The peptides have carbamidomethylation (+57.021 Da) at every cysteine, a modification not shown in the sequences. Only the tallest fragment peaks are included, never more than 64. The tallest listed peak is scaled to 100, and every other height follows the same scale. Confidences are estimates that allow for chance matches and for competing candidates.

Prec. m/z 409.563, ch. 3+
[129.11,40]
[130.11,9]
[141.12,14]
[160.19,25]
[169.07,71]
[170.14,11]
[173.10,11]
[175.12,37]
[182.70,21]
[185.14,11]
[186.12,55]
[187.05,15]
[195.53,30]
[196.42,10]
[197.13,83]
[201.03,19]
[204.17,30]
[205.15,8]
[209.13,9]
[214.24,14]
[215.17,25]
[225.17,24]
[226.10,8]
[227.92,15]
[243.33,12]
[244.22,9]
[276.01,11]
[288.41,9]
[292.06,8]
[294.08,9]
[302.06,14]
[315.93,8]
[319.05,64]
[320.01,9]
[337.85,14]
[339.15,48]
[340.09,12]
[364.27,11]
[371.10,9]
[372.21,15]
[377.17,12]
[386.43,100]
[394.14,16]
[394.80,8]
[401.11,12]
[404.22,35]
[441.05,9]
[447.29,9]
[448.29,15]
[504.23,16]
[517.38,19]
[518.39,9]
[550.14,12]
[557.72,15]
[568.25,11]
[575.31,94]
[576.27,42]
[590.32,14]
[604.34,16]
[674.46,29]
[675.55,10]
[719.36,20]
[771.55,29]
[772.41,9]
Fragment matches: 386.43 = y8 2+ | 575.31 = y6 | 319.05 = y3 | 186.12 = y2-H2O | 339.15 = b3-H2O | 576.27 = y6 iso1 | 129.11 = y1-H2O | 204.17 = y2 | 771.55 = y8 | 674.46 = y7 | 215.17 = a2 | 225.17 = b2-H2O | 504.23 = y5 | 337.85 = y7 2+ | 675.55 = y7 iso1 | 288.41 = y6 2+ | 447.29 = y4 | 772.41 = y8 iso1
Possible sequences:
  ELNVPVAGKDGK [99%]
Monoisotopic mass: 1225.6667 Da
Explained intensity: 45%
Backbone bonds with an ion: 7 of 11
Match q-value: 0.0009
Protein: Inositol-3-phosphate synthase (BK022_13930, A0A1S1P4I2)
Residues the ladder does not order: E1-V4, G11-K12

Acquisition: organism=Methylorubrum extorquens PA1. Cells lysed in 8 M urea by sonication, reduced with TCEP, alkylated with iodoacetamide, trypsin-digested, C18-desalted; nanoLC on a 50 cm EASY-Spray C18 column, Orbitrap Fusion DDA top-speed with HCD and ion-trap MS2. Recorded for this sample: strain: PA1; material: bacterial cells; setting: in planta (Arabidopsis thaliana phyllosphere). The proteins were cleaved with trypsin. The peptide ions were fragmented by HCD; the mass spectrometer was Orbitrap Fusion. Fragment masses are of low resolution, good to about 0.5 m/z.